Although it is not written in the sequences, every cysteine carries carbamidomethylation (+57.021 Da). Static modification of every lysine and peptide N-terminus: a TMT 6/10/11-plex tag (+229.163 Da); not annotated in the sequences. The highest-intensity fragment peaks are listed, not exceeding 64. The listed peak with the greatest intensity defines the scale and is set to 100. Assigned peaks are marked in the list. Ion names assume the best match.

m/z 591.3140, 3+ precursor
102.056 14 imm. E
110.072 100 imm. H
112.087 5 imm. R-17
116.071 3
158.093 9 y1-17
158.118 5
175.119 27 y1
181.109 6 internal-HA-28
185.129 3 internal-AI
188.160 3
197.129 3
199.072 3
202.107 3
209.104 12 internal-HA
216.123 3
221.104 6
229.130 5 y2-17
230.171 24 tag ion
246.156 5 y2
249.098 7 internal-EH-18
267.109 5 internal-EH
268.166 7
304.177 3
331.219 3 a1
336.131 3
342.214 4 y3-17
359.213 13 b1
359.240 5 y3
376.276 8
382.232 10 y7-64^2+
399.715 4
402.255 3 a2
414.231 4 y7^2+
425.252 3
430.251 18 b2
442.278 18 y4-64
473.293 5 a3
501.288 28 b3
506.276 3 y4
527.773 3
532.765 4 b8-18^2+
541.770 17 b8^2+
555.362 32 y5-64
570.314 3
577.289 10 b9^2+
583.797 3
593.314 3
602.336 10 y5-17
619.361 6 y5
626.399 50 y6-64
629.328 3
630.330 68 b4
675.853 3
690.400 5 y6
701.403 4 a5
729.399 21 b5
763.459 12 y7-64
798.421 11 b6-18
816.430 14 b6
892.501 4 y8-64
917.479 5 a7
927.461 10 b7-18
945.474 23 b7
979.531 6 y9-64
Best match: EAAEVSEHAIM[+15.9949]LAR (99%)
Elemental formula: C72[13C]4H127N20[15N]O25S | Monoisotopic mass: 1770.9137 Da | Share of listed intensity explained: 90% | Bond coverage: 13 of 13 | From protein: HEAT repeat-containing protein 5A (Heatr5a, Q5PRF0) | Residues: 1098-1111 | Species: Mus musculus | Measured neutral mass: 1770.920 Da

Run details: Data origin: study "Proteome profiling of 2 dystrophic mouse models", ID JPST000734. The sample derives from Mus musculus. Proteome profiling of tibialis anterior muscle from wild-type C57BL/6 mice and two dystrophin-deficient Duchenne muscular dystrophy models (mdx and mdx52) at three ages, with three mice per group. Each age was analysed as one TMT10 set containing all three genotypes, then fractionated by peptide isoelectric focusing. Muscle cryosections lysed in SDS, filter-aided digestion with trypsin, TMT10plex labelling, IPG-IEF pH 3.7-4.9 peptide fractionation; nanoLC C18 with DMSO/formic acid gradient, Q Exactive data-dependent top-5 HCD. Sample conditions: strain: C57BL/6 background; material: tibialis anterior muscle; health: mixed: healthy and Duchenne muscular dystrophy models; time: 16 weeks of age; multiplexed genotypes: wild type, mdx, mdx52 (3 mice each); fraction: IEF fraction 63. Digestion of the proteins employed trypsin. Instrument used: Q Exactive. Fragmentation used: HCD.